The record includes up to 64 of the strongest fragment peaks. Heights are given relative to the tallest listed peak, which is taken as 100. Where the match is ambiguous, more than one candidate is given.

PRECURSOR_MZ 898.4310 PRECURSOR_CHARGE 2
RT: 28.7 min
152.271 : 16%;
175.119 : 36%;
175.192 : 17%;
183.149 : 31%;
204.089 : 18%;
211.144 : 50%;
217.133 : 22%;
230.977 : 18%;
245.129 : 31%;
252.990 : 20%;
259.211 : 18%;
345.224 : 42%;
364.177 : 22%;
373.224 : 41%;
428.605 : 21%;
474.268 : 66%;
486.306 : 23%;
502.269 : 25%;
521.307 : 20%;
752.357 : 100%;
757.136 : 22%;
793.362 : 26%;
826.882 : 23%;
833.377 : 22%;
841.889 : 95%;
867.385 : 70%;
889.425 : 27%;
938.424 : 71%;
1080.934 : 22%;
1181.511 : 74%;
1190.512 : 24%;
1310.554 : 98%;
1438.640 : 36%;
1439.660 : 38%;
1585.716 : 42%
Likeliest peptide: IPFKENEAN[Deamidated]YDEGLR
Confidence: 99%
Modified residues: deamidation on N9; Calculated mass: 1794.8424 Da; Mass error: +2.8 ppm; Matched intensity: 77%; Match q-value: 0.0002; Organism: Flavobacterium johnsoniae; Stretches of unproven order: N6-E7, Y10-D11, G13-L14
Explained peaks: {"752.357": "y_6", "1310.554": "y_11", "841.889": "y_14++", "1181.511": "y_10", "938.424": "y_8", "867.385": "y_7", "474.268": "y_4", "211.144": "b_2", "345.224": "y_3", "1585.716": "y_13", "373.224": "int PFK", "175.119": "y_1", "1438.640": "y_12", "183.149": "a_2", "245.129": "int PF", "889.425": "precursor-H2O++", "793.362": "y_13++", "502.269": "int PFKE", "486.306": "b_4", "217.133": "int PF-CO", "833.377": "y_14-NH3++"}

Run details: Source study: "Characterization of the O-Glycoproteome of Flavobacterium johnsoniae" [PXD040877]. Sample species: Flavobacterium johnsoniae UW101. Recorded for this sample: strain: UW101; extract: SDS-PAGE gel bands, trypsin digest. The sample was digested using trypsin. The mass spectrometer used for acquisition was Orbitrap Fusion Lumos.